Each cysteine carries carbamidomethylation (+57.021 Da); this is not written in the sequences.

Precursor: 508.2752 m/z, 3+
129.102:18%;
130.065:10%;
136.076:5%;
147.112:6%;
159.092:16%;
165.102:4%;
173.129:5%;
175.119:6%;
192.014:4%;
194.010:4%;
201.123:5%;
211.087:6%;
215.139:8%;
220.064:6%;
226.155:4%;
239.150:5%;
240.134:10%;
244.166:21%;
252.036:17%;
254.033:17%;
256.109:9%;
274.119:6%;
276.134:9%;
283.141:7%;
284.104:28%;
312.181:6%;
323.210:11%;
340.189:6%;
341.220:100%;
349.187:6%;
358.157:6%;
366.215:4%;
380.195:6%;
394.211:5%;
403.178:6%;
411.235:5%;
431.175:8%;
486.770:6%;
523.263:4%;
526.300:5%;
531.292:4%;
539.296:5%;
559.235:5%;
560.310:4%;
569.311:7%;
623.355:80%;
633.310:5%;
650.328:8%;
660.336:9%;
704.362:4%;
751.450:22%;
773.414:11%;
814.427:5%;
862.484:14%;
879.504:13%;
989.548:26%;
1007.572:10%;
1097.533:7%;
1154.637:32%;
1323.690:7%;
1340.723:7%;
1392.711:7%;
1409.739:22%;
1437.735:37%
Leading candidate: LS(-h2o)WFQQKPGQPPK
Chance of being right: 0.80
Observed mass: 1521.804 Da
Peaks accounted for: 147.11 y1, 244.17 y2, 341.22 y3, 526.30 y5, 623.36 y6, 312.18 y6 2+, 751.45 y7, 879.50 y8, 1007.57 y9, 1154.64 y10, 1340.72 y11, 1409.74 y12, 129.10 y1-H2O, 226.16 y2-H2O, 323.21 y3-H2O, 862.48 y8-NH3, 569.31 y10-NH3 2+, 1323.69 y11-NH3, 1392.71 y12-NH3, 165.10 b2-H2O, 256.11 S(-h2o)W internal, 276.13 FQ internal, 283.14 PGQ internal, 380.20 PGQP internal, 403.18 S(-h2o)WF internal, 411.24 QKPG internal, 159.09 imm W

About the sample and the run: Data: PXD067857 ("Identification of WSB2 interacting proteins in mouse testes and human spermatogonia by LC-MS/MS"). The study covers Homo sapiens and Mus musculus. The study identifies proteins interacting with WSB2 in mouse testes and in a human spermatogonia cell line. Lysates were immunoprecipitated with an anti-WSB2 antibody or control IgG and the co-precipitated proteins identified by label-free LC-MS/MS. The sample: material: spermatogonia cell line lysate; treatment: anti-WSB2 pull-down. Enzyme: trypsin. For these measurements the instrument was Orbitrap Fusion Lumos. Fragment m/z values are singly charged equivalents where a charge could be assigned, and as recorded otherwise.